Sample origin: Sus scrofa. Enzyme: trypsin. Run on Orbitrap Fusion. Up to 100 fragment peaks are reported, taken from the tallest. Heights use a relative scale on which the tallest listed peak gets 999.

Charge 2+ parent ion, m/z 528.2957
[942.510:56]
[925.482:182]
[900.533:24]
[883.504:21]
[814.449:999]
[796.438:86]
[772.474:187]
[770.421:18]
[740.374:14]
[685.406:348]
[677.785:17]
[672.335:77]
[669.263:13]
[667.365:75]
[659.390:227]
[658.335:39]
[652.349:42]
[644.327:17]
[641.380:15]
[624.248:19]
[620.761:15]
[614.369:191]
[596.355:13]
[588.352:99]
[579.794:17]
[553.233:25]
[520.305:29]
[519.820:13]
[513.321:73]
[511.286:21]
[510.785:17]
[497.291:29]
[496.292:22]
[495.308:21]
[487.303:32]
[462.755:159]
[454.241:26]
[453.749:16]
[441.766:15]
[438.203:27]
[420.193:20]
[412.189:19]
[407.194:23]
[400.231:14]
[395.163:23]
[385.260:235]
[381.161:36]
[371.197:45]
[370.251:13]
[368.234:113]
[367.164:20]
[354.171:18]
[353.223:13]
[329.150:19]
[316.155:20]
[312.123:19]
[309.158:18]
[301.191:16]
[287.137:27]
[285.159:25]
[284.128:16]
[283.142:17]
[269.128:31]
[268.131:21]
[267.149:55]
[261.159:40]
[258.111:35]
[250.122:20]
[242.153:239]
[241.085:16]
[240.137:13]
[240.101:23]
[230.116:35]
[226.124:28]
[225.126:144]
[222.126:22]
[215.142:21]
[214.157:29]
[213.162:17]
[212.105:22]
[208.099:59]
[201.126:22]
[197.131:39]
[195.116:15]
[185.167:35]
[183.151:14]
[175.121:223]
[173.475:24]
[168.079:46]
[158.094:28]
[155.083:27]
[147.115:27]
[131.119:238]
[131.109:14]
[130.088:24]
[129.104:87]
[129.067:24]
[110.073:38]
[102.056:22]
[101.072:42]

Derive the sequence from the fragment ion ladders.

The precursor has m/z 528.2957 and charge 2+, which gives a neutral mass of 1054.577 Da.

Take water plus a proton (19.018) as the start and read the y series from the C-terminus:
y1 175.121: +156.103 = R
y3 385.260: +210.139 = perhaps L/I + P (order unknown)
y4 513.321: +128.061 = Q
y5 614.369: +101.048 = T
y6 685.406: +71.037 = A
y7 814.449: +129.043 = E
y8 942.510: +128.061 = Q
Intact peptide (MH+) less the final y ion: 113.07 = L/I

b series, N-terminal end first, starting from the mass of a proton (1.007):
b2 242.153: +241.146 = perhaps L/I + Q (order unknown)
b3 371.197: +129.044 = E

So far the sequence reads LQEATQ[210.139]R, with masses in place of the unread parts. L stands for leucine or isoleucine, which have the same mass.

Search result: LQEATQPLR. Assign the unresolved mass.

The gap of 210.139 is PL, calculated 210.137.
Calculated mass 1054.577 Da; observed 1054.577 Da.

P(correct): 0.99
Peak identities: 101.072 immonium Q | 102.056 immonium E | 158.094 y1-NH3 | 175.121 y1 | 212.105 internal-TQ-H2O | 214.157 a2 | 225.126 b2-NH3 | 230.116 internal-TQ | 240.101 internal-QE-H2O | 242.153 b2 | 258.111 internal-QE | 329.150 internal-QEA | 354.171 b3-NH3 | 368.234 y3-NH3 | 371.197 b3 | 385.260 y3 | 462.755 y8-H2O²⁺ | 495.308 y4-H2O | 496.292 y4-NH3 | 513.321 y4 | 596.355 y5-H2O | 614.369 y5 | 685.406 y6 | 796.438 y7-H2O | 814.449 y7 | 925.482 y8-NH3 | 942.510 y8